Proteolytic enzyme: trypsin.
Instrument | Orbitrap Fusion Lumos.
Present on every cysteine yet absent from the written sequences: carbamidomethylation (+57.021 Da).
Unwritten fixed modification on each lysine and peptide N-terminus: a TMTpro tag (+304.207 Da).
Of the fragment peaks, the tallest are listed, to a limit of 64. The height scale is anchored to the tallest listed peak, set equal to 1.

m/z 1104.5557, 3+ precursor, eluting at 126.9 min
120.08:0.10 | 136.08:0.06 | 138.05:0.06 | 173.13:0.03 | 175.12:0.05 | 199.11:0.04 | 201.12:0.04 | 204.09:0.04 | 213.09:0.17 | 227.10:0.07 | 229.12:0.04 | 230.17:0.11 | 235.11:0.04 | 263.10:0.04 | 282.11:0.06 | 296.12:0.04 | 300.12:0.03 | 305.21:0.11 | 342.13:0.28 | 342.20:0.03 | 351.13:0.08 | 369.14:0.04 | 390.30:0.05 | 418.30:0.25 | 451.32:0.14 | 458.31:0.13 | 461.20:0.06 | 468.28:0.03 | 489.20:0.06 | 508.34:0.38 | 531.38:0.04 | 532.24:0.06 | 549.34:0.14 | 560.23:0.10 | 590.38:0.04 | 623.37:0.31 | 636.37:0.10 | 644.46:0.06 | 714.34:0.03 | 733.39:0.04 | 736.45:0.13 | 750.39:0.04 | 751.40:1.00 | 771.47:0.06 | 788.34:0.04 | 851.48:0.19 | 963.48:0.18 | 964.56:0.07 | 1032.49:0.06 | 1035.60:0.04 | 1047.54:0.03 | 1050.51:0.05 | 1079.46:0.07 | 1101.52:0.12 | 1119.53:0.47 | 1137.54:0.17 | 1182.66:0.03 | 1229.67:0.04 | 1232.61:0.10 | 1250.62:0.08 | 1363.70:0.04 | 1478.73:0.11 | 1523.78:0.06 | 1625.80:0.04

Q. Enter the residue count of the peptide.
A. Number of residues: 24.

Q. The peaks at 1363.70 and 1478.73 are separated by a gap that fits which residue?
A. It works out to 115.03, which fits aspartate (D) (residue mass 115.03).

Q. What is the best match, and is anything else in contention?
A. LMSDPDSSIIDFYPEDFAIDLN[+0.9840]GK (secure)

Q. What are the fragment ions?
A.
m/z 751.40: b4
m/z 1119.53: b8-H2O
m/z 508.34: y2
m/z 623.37: y3
m/z 342.13: int(PED)
m/z 418.30: b1
m/z 851.48: y5
m/z 963.48: b6
m/z 1137.54: b8
m/z 213.09: int(DP)
m/z 451.32: y1
m/z 549.34: b2
m/z 736.45: y4
m/z 305.21: cleaved tag
m/z 1478.73: b11
m/z 120.08: imm. F
m/z 636.37: b3
m/z 1232.61: y19 2+
m/z 560.23: int(PEDFA)
m/z 1250.62: b9
m/z 964.56: y6
m/z 227.10: int(PE)
m/z 282.11: int(SDP-H2O)
m/z 136.08: imm. Y
m/z 1032.49: b7-H2O
m/z 489.20: int(PEDF)
m/z 1523.78: y11
m/z 1050.51: b7
m/z 390.30: a1
m/z 733.39: b4-H2O
m/z 235.11: int(DF-CO)
m/z 199.11: int(PE-CO)
m/z 263.10: int(DF)
m/z 1035.60: y7
m/z 229.12: int(ID)
m/z 201.12: int(SI)
m/z 1625.80: b12
m/z 1363.70: b10
m/z 342.20: int(IID)
m/z 300.12: int(SDP)
m/z 173.13: int(SI-CO)
m/z 1182.66: y8